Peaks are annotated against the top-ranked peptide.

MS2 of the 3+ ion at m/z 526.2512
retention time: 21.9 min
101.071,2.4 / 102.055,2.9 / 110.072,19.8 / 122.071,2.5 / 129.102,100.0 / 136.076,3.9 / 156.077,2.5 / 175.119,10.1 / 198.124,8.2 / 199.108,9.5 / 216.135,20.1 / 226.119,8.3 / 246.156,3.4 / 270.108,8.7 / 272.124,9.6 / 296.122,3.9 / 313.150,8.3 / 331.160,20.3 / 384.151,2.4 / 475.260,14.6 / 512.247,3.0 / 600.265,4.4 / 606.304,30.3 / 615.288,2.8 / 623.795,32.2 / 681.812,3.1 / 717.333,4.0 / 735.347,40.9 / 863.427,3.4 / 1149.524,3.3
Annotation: immonium Q (101.071); immonium E (102.055); y1 (175.119); b2-H2O (198.124); b2-NH3 (199.108); b2 (216.135); y2 (246.156); internal-DPG (270.108); b3-H2O (313.150); b3 (331.160); internal-PGDN (384.151); y4 (475.260); internal-PGDNK (512.247); b6 (600.265); y5 (606.304); y11-NH3^2 (615.288); y11^2 (623.795); y6-H2O (717.333); y6 (735.347); y7 (863.427); y10 (1149.524)
Best hit: SKDPGDNKEMTQAR (confident)
Mods: none | Molecular formula: C62H105N21O25S | Theoretical neutral mass: 1575.7311 Da | Matched intensity: 61% | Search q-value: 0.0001 | Protein match: rRNA (Guanine-N1-)-methyltransferase (VC_2003, Q9KQJ5) | Taxon: Vibrio cholerae | Measured neutral mass: 1575.732 Da | Residues whose order the peaks leave open: S1-K2, G5-D6, T11-Q12

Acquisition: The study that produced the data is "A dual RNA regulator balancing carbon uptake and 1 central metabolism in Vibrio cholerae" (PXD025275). The sample originates from Vibrio cholerae O1 biovar El Tor str. N16961. Sample conditions: material: cell lysate immunoprecipitate; genotype: wild type with SPA-tagged vcdP over-expression plasmid; treatment: anti-FLAG pull-down; medium: LB; time: mid-log phase. Protease for the digest: trypsin. The instrument was Q Exactive Plus, and the fragmentation method was HCD.